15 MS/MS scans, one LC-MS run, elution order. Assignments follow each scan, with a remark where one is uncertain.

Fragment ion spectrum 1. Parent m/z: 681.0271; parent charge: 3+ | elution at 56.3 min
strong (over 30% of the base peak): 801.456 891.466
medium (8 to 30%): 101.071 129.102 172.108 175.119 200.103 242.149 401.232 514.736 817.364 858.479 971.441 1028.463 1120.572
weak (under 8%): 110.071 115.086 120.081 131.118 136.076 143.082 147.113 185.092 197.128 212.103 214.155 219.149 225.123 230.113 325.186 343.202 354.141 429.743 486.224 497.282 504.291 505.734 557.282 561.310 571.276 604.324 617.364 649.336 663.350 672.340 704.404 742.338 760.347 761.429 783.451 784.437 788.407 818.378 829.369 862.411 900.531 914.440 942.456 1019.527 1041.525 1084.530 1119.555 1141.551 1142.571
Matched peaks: 115.086 is a2, 143.082 is b2, 175.119 is y1, 185.092 is int. PS, 197.128 is int. VP, 212.103 is b3-H2O, 230.113 is b3, 325.186 is int. PNL, 401.232 is y7 2+, 504.291 is y4, 505.734 is b10-H2O 2+, 514.736 is b10 2+, 571.276 is b11 2+, 704.404 is y6, 783.451 is y7-H2O, 784.437 is y7-NH3, 801.456 is y7, 817.364 is b8, 900.531 is y8, 1028.463 is b10, 1141.551 is b11
Peptide matches:
- AASGTKED[Carbamidomethyl]PNLVPSISNKR (less likely, 20%)
- AASGTK[Carbamidomethyl]EDPNLVPSISNKR (less likely, 15%)
- AASGTKE[Carbamidomethyl]DPNLVPSISNKR (less likely, 15%)

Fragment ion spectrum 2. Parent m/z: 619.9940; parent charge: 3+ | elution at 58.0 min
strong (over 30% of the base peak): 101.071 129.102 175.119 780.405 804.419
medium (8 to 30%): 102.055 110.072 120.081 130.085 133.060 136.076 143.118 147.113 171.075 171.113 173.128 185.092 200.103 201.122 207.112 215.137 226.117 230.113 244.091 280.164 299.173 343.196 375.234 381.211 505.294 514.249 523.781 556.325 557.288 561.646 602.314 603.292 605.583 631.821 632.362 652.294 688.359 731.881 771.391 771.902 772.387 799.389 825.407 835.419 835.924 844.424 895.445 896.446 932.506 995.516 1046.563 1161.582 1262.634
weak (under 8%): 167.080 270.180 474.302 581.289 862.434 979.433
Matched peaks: 101.071 is immonium Q, 143.118 is a2, 167.080 is int. PS-H2O, 171.113 is b2, 173.128 is int. SI-CO, 175.119 is y1, 185.092 is int. PS, 200.103 is int. AQ, 201.122 is int. SI, 215.137 is int. IT, 226.117 is int. QP, 299.173 is b3, 375.234 is y3, 474.302 is y4, 514.249 is int. PSITD, 523.781 is y9 2+, 581.289 is y10 2+, 631.821 is y11 2+, 632.362 is y6, 688.359 is y12 2+, 731.881 is y13 2+, 771.391 is y14-H2O 2+, 771.902 is y14-NH3 2+, 780.405 is y14 2+, 804.419 is y7, 835.419 is y15-H2O 2+, 835.924 is y15-NH3 2+, 844.424 is y15 2+, 932.506 is y8, 1046.563 is y9, 1161.582 is y10, 1262.634 is y11
Peptide matches:
- VAQPSITDNKD[Carbamidomethyl]GTVTVR (more likely than not, 75%)

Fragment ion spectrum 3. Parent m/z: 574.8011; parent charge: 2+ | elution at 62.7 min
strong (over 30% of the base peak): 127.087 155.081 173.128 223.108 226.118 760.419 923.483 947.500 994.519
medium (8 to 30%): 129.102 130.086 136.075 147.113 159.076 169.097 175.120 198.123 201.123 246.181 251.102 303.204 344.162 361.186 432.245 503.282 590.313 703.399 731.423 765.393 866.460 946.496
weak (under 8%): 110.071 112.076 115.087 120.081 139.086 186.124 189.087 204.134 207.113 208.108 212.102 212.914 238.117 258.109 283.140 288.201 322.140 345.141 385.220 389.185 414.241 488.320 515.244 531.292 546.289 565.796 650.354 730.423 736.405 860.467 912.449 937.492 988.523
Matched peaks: 127.087 is a2, 129.102 is y1-H2O, 130.086 is y1-NH3, 136.075 is immonium Y, 147.113 is y1, 155.081 is b2, 159.076 is int. SA, 169.097 is int. PA, 173.128 is int. LS-CO, 198.123 is a3, 201.123 is int. LS, 208.108 is b3-H2O, 226.118 is b3, 246.181 is y2, 258.109 is int. AE[Carbamidomethyl], 345.141 is int. SAE[Carbamidomethyl], 361.186 is a4, 389.185 is b4, 432.245 is y3, 503.282 is y4, 546.289 is y10 2+, 565.796 is prec-H2O 2+, 590.313 is y5, 703.399 is y6, 760.419 is y7, 923.483 is y8, 994.519 is y9
Peptide matches:
- GPAYGLSAE[Carbamidomethyl]VK (more likely than not, 75%)

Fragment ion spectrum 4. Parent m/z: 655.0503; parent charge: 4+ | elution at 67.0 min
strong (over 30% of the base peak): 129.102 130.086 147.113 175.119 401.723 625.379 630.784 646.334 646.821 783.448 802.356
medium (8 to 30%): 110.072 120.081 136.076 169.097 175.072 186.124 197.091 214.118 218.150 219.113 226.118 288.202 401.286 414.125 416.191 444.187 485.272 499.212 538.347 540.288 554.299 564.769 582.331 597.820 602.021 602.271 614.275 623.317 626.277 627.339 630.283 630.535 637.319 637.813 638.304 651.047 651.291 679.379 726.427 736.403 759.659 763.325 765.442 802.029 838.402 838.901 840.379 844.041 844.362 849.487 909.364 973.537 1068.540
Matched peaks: 110.072 is immonium H, 129.102 is y1-H2O, 130.086 is y1-NH3, 147.113 is y1, 186.124 is a2, 197.091 is b2-NH3, 214.118 is b2, 218.150 is y2, 401.723 is y7 2+, 485.272 is b4, 630.283 is y11-H2O 2+, 630.784 is y11-NH3 2+, 802.029 is y20 3+, 838.402 is y15 2+, 838.901 is y15 2+ isotope
Peptide matches:
- VNK[Methyl]EC[Carbamidomethyl]C[Carbamidomethyl]HGDLLEC[Carbamidomethyl]ADDRAELAK (less likely, 20%)
- VNKE[Methyl]C[Carbamidomethyl]C[Carbamidomethyl]HGDLLEC[Carbamidomethyl]ADDRAELAK (less likely, 20%)

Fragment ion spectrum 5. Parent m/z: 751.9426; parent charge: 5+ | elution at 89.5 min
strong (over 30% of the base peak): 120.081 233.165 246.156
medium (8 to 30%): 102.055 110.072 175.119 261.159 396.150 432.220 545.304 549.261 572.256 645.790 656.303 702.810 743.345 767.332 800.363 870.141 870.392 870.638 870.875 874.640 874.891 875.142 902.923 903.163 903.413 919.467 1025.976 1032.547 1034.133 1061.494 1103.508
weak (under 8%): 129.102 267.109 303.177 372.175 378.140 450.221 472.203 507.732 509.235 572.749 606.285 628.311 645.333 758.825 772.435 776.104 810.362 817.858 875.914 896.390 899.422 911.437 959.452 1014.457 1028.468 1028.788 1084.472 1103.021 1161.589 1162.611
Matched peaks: 102.055 is immonium E, 110.072 is immonium H, 120.081 is immonium F, 175.119 is y1, 233.165 is a2, 246.156 is y2, 261.159 is b2, 267.109 is int. EH, 372.175 is y6 2+, 378.140 is int. EEH-H2O, 396.150 is int. EEH, 450.221 is y8 2+, 507.732 is y9 2+, 509.235 is int. LEEH, 549.261 is y5, 572.256 is y10 2+, 628.311 is a5, 645.790 is y11 2+, 656.303 is b5, 702.810 is y12 2+, 743.345 is y6, 758.825 is y13-NH3 2+, 767.332 is y13 2+, 800.363 is y7, 817.858 is y14 2+, 875.914 is b15 2+, 899.422 is y8, 902.923 is b16-NH3 2+, 911.437 is b16 2+, 959.452 is b18-H2O 2+, 1014.457 is y9, 1025.976 is b19 2+, 1034.133 is y29 3+, 1061.494 is b20 2+, 1103.021 is b21-H2O 2+, 1103.508 is b21-NH3 2+
Peptide matches:
- FLEEHPGGEEVLREQAGGDATENFEDVGH[Carbamidomethyl]STDAR (about even, 55%)
- FLEEHPGGEEVLREQAGGDATENFEDVGHSTD[Carbamidomethyl]AR (less likely, 20%)

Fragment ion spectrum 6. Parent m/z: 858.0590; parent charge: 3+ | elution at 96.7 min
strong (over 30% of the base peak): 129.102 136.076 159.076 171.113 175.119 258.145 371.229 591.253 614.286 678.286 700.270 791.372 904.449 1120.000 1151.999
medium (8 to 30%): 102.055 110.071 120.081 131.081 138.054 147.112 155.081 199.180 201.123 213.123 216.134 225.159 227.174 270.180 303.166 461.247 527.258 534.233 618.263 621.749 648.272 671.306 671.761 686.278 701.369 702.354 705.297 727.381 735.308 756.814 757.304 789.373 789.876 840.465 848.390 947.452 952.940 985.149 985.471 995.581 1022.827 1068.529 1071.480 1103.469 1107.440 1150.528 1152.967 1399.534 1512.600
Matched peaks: 102.055 is immonium E, 110.071 is immonium H, 136.076 is immonium Y, 171.113 is b2, 175.119 is y1, 258.145 is int. ISG, 270.180 is b3, 371.229 is int. LISG, 527.258 is y5-CH4SO, 534.233 is y4, 591.253 is y5, 614.286 is y6-CH4SO, 678.286 is y6, 791.372 is y7, 904.449 is y8, 1103.469 is y18 2+, 1120.000 is y19-CH4SO 2+, 1151.999 is y19 2+
Peptide matches:
- LGVPGYYH[Carbamidomethyl]SQGC[Carbamidomethyl]YELISGPM[Oxidation]DR (less likely, 15%)
- LGVPGYYHSQGC[Carbamidomethyl]YE[Carbamidomethyl]LISGPM[Oxidation]DR (less likely, 10%)
- LGVPGYYH[Carbamidomethyl]SQGC[Carbamidomethyl]YELISGP[Oxidation]MDR (less likely, 10%)

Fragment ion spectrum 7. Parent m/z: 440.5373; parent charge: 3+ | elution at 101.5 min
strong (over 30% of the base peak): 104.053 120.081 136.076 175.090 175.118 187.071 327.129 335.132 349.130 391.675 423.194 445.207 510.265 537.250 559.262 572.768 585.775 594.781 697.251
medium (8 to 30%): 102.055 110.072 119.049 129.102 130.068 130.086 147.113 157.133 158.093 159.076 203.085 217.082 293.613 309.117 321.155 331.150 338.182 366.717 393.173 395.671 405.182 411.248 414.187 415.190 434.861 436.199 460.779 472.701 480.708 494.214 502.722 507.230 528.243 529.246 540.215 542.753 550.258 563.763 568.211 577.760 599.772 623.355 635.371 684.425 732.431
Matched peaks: 102.055 is immonium E, 104.053 is immonium M, 136.076 is immonium Y, 158.093 is y1-NH3, 175.090 is a2, 175.118 is y1, 203.085 is b2, 321.155 is y2-NH3, 338.182 is y2, 434.861 is prec-NH3 3+, 502.722 is y8 2+, 510.265 is y4, 540.215 is a5, 550.258 is y9-H2O 2+, 559.262 is y9 2+, 568.211 is b5, 585.775 is y10-H2O 2+, 594.781 is y10 2+, 623.355 is y5, 697.251 is b6
Peptide matches:
- MALDVEIATYR + a calcium ion in place of two protons (+37.947 Da) (site open) (highly likely, 90%)

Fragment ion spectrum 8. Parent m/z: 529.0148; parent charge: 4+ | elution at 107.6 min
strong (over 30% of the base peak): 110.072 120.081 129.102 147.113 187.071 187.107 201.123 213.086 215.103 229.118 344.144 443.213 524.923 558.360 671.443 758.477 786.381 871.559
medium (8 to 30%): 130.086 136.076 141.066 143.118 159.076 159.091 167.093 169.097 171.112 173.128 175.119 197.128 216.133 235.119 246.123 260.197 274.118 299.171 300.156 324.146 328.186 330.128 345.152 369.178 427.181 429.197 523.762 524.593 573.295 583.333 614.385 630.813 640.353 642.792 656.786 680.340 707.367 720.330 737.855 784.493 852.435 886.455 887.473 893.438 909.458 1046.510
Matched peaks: 110.072 is immonium H, 129.102 is y1-H2O, 130.086 is y1-NH3, 147.113 is y1, 159.091 is immonium W, 187.107 is a2, 215.103 is b2, 260.197 is y2, 328.186 is b3, 330.128 is int. DVD, 344.144 is int. DID, 427.181 is int. DVPD, 429.197 is int. DVDV, 443.213 is b4, 523.762 is y8 2+, 524.593 is y13 3+, 524.923 is y13 3+ isotope, 573.295 is y9 2+, 630.813 is y10 2+, 640.353 is y4, 680.340 is y11 2+, 737.855 is y12 2+, 786.381 is y13 2+, 852.435 is y6, 893.438 is y15 2+, 909.458 is y7, 1046.510 is y8
Peptide matches:
- VDIDVPDVDVHGPDWH[Carbamidomethyl]LK (about even, 45%)
- VDIDVPDVDVHGPD[Carbamidomethyl]WHLK (less likely, 20%)
- VDIDVPDVDVH[Carbamidomethyl]GPDWHLK (less likely, 5%)

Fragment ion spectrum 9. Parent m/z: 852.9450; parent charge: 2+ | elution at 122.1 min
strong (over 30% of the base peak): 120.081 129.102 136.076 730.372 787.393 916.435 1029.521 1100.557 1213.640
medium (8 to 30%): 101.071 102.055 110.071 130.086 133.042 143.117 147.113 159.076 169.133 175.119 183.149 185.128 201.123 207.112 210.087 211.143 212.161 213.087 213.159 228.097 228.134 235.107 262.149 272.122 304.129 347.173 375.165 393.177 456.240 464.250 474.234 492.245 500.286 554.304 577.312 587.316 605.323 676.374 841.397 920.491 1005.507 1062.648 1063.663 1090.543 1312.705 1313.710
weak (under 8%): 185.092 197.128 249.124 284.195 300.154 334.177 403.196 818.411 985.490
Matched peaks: 102.055 is immonium E, 120.081 is immonium F, 159.076 is b2, 175.119 is y1, 185.128 is int. LA, 207.112 is int. SF-CO, 213.159 is int. VL, 228.097 is b3-H2O, 235.107 is int. SF, 262.149 is y2, 284.195 is int. VLA, 300.154 is int. LE[Carbamidomethyl], 334.177 is int. SFV, 375.165 is b4-H2O, 393.177 is b4, 464.250 is a5, 474.234 is b5-H2O, 492.245 is b5, 587.316 is b6-H2O, 605.323 is b6, 676.374 is b7, 730.372 is y6, 916.435 is y7, 1029.521 is y8, 1100.557 is y9, 1213.640 is y10, 1312.705 is y11, 1313.710 is y11 isotope
Peptide matches:
- ASSFVLALE[Carbamidomethyl]PELESR (less likely, 25%)
- ASSFVLALEPELE[Carbamidomethyl]SR (less likely, 25%)
- ASSFVLALEPE[Carbamidomethyl]LESR (less likely, 25%)

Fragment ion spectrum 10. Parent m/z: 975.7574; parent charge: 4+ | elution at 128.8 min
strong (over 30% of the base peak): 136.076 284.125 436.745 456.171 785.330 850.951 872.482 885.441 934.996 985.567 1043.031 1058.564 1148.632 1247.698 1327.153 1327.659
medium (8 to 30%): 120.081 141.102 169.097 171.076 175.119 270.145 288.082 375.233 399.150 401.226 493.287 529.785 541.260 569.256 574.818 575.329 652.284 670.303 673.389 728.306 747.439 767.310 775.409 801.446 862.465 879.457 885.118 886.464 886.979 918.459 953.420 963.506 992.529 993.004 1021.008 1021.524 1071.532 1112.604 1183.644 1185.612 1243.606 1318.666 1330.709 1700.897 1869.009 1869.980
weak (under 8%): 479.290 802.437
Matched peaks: 120.081 is immonium F, 136.076 is immonium Y, 169.097 is b2-NH3, 175.119 is y1, 270.145 is int. PAT, 284.125 is int. PAD, 288.082 is int. DD[Carbamidomethyl], 375.233 is y3, 401.226 is b8 2+, 436.745 is b9 2+, 456.171 is int. PADD[Carbamidomethyl], 493.287 is b10 2+, 569.256 is int. PADD[Carbamidomethyl]L, 574.818 is b11 2+, 670.303 is int. PADD[Carbamidomethyl]LT, 673.389 is b7, 747.439 is y7, 801.446 is b8, 850.951 is y16 2+, 862.465 is y8, 872.482 is b9, 886.464 is y17 2+, 934.996 is y18 2+, 985.567 is b10, 1043.031 is y20 2+, 1112.604 is y10, 1148.632 is b11, 1183.644 is y11, 1185.612 is y22 2+, 1247.698 is b12, 1327.153 is y25 2+, 1327.659 is y25 2+ isotope, 1330.709 is y12, 1700.897 is y16
Peptide matches:
- KGSITSVQAIYVPADD[Carbamidomethyl]LTDPAPATTFAHLDATTVLSR (about even, 40%)
- KGSITSVQAIYVPAD[Carbamidomethyl]DLTDPAPATTFAHLDATTVLSR (less likely, 20%)
- KGSITSVQAIYVPADDLTD[Carbamidomethyl]PAPATTFAHLDATTVLSR (less likely, 10%)

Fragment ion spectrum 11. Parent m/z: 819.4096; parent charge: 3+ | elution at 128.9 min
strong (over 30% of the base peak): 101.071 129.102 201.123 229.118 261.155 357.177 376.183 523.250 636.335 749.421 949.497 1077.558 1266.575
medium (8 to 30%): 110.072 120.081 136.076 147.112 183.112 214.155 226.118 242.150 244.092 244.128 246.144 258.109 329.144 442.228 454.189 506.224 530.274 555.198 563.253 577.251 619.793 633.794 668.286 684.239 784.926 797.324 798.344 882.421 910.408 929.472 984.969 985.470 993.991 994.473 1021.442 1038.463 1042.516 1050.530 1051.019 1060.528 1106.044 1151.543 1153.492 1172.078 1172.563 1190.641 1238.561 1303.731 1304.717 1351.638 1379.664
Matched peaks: none
Peptide matches: unknown

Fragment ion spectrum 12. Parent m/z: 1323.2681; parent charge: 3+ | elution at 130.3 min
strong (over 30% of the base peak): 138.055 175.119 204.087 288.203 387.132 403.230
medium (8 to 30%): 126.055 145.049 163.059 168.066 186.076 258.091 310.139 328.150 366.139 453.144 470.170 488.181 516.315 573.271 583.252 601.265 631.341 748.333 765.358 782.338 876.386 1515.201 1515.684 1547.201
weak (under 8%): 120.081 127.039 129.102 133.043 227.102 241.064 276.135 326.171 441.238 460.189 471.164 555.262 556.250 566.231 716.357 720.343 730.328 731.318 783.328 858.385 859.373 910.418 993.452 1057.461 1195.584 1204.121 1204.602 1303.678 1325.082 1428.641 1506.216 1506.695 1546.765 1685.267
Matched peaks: 120.081 is immonium F, 133.043 is a1, 175.119 is y1, 227.102 is int. PE, 258.091 is b2, 276.135 is int. FQ, 288.203 is y2, 310.139 is int. PET-H2O, 328.150 is int. PET, 387.132 is b3, 403.230 is y3, 441.238 is int. PETL, 460.189 is a4, 470.170 is b4-H2O, 488.181 is b4, 516.315 is y4, 573.271 is a5, 583.252 is b5-H2O, 601.265 is b5, 631.341 is y5, 716.357 is int. PETLFQ, 720.343 is a6, 730.328 is b6-H2O, 748.333 is b6, 782.338 is y6, 858.385 is b7-H2O, 859.373 is b7-NH3, 876.386 is b7, 1057.461 is y8
Peptide matches:
- C[Carbamidomethyl]PETLFQPSFIGMESAGIHETTYNSIM[Oxidation]KC[Trioxidation]DIDIR (less likely, 35%)

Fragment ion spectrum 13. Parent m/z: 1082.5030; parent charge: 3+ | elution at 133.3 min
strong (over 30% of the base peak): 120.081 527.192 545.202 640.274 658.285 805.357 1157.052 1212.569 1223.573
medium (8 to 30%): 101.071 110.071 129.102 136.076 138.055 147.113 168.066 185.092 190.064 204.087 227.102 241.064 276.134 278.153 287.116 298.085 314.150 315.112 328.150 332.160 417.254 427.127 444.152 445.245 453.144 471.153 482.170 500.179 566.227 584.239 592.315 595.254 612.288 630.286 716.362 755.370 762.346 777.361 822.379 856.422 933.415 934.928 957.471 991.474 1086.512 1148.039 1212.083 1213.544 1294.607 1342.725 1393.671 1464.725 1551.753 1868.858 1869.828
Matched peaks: 101.071 is immonium Q, 110.071 is immonium H, 120.081 is immonium F, 129.102 is y1-H2O, 136.076 is immonium Y, 147.113 is y1, 185.092 is int. PS, 190.064 is a1, 227.102 is int. PE, 276.134 is int. FQ, 278.153 is y2, 287.116 is a2, 314.150 is int. PSF-H2O, 315.112 is b2, 328.150 is int. PET, 332.160 is int. PSF, 444.152 is b3, 445.245 is int. PSFI, 527.192 is b4-H2O, 545.202 is b4, 592.315 is y5, 612.288 is y10 2+, 640.274 is b5-H2O, 658.285 is b5, 716.362 is int. PETLFQ, 755.370 is y6, 777.361 is a6, 805.357 is b6, 856.422 is y7, 933.415 is b7, 934.928 is y17 2+, 957.471 is y8, 991.474 is y18 2+, 1086.512 is y9, 1148.039 is y21-H2O 2+, 1157.052 is y21 2+, 1212.083 is y22-H2O 2+, 1212.569 is y22-NH3 2+, 1223.573 is y10, 1294.607 is y23 2+, 1393.671 is y12, 1464.725 is y13, 1551.753 is y14, 1868.858 is y17
Peptide matches:
- [Carbamidomethyl]-C[Carbamidomethyl]PETLFQPSFIGMESAGIHETTYNSIMK (more likely than not, 75%)

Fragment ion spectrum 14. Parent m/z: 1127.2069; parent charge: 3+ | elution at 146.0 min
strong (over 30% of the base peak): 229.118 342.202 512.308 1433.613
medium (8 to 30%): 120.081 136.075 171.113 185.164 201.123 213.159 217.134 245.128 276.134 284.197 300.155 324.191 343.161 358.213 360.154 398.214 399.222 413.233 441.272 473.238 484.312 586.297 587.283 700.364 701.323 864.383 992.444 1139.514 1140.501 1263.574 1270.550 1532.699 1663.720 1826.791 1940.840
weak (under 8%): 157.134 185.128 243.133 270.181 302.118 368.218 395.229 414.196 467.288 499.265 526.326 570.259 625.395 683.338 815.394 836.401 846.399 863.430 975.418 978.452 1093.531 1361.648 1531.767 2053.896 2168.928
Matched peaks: 120.081 is immonium F, 136.075 is immonium Y, 157.134 is int. AI-CO, 171.113 is int. VA, 185.128 is int. AI, 185.164 is int. IV-CO, 201.123 is a2, 213.159 is int. IV, 217.134 is int. PF-CO, 229.118 is b2, 243.133 is int. EI, 245.128 is int. PF, 276.134 is int. FQ, 284.197 is int. IVA, 324.191 is b3-H2O, 342.202 is b3, 343.161 is int. IND, 358.213 is int. PFI, 360.154 is int. DPF, 398.214 is y3, 414.196 is int. AIND, 441.272 is b4, 473.238 is int. DPFI, 484.312 is a5, 499.265 is y4, 512.308 is b5, 570.259 is y9 2+, 586.297 is y5, 625.395 is b6, 700.364 is int. PFIDLN, 701.323 is y6, 864.383 is y7, 975.418 is y8-NH3, 992.444 is y8, 1139.514 is y9, 1263.574 is y20 2+, 1270.550 is y10, 1433.613 is y11, 1532.699 is y12, 1663.720 is y13, 1826.791 is y14, 1940.840 is y15, 2053.896 is y16, 2168.928 is y17
Peptide matches:
- VEIVAINDPFIDLNYMVYMFQYDSTH[Carbamidomethyl]GK (more likely than not, 70%)

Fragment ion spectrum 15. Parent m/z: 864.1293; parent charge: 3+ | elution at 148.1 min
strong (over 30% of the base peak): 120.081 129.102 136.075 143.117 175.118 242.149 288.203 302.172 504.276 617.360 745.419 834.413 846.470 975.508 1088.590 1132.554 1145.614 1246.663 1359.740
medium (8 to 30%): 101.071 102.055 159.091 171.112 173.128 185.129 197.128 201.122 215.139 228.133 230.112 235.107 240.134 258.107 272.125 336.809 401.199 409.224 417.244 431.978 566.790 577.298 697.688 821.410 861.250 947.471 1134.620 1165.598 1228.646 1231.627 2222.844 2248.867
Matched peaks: 101.071 is immonium Q, 102.055 is immonium E, 136.075 is immonium Y, 143.117 is int. GL-CO, 171.112 is int. GL, 173.128 is int. LS-CO, 175.118 is y1, 197.128 is int. IT-H2O, 201.122 is int. LS, 215.139 is int. IT, 230.112 is int. TQ, 235.107 is b2, 242.149 is int. QL, 258.107 is int. Q[Deamidated]Q, 288.203 is y2, 401.199 is int. TGLE, 417.244 is y3, 504.276 is y4, 577.298 is b5, 617.360 is y5, 745.419 is y6, 846.470 is y7, 975.508 is y8, 1088.590 is y9, 1132.554 is b10, 1145.614 is y10, 1228.646 is y11-H2O, 1231.627 is b11, 1246.663 is y11, 1359.740 is y12
Peptide matches:
- YATQLQ[Deamidated]QIQGVITGLETQLSELR (about even, 50%)
- YATQLQQ[Deamidated]IQGVITGLETQLSELR (less likely, 35%)
- YATQLQQIQ[Deamidated]GVITGLETQLSELR (less likely, 10%)

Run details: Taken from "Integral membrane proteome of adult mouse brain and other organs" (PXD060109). Sample origin: Mus musculus. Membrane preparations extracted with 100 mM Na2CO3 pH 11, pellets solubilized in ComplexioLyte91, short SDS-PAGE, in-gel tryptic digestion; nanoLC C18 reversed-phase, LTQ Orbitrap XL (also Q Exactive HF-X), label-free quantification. Sample details: genotype: wild type; material: bladder; extract: integral membrane fraction (carbonate-extracted); time: adult. The digestion used trypsin.